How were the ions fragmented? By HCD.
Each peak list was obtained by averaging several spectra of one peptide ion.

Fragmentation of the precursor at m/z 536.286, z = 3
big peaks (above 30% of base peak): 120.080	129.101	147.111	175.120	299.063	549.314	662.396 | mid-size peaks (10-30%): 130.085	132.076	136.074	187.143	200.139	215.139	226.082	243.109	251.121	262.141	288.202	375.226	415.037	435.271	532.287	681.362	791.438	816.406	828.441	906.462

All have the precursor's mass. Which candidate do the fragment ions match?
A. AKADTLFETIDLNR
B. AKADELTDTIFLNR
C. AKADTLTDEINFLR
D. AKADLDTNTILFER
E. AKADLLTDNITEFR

Choice C, AKADTLTDEINFLR. Compare the matched b and y ions: 2 for A, 4 for B, 9 for C, 2 for D and 3 for E.

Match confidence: 99%
Ions assigned: 549.314 is y4; 175.120 is y1; 120.080 is imm F; 662.396 is y5; 435.271 is y3; 906.462 is y7; 791.438 is y6; 288.202 is y2; 532.287 is y4-NH3; 816.406 is b8; 215.139 is internal TL; 200.139 is b2; 187.143 is internal TL-CO